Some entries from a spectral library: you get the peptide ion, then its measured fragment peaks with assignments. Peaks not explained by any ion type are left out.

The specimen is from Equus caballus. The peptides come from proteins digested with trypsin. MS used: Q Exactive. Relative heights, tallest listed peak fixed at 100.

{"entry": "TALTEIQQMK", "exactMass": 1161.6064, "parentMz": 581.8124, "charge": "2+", "m_z": [101.072, 102.055, 129.102, 130.086, 145.097, 147.113, 173.092, 268.165, 278.153, 286.176, 326.171, 344.182, 353.182, 370.209, 371.193, 388.201, 389.185, 406.212, 472.240, 516.261, 517.243, 534.272, 647.354, 776.397, 877.444, 990.529], "intensity": [25, 6, 27, 11, 100, 24, 82, 6, 11, 11, 12, 10, 6, 9, 4, 8, 14, 11, 4, 11, 14, 12, 18, 15, 27, 9], "label": ["Q immonium", "E immonium", "y1-H2O", "y1-NH3", "a2", "y1", "b2", "b3-H2O", "y2", "b3", "internal LTE-H2O", "internal LTE", "internal EIQ-H2O", "internal IQQ", "internal EIQ", "y3-H2O", "y3-NH3", "y3", "internal TEIQ", "b5", "y4-NH3", "y4", "y5", "y6", "y7", "y8"]}
Match confidence: 99%

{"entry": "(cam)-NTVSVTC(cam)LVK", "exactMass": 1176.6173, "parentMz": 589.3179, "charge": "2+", "m_z": [129.103, 130.087, 144.077, 147.113, 172.072, 245.124, 246.181, 255.109, 273.120, 459.221, 519.296, 620.343, 806.444, 905.509], "intensity": [100, 42, 37, 65, 32, 31, 21, 98, 31, 22, 23, 34, 80, 31], "label": ["y1-H2O", "y1-NH3", "a1", "y1", "b1", "a2", "y2", "b2-H2O", "b2", "b4", "y4", "y5", "y7", "y8"]}
Match confidence: 90%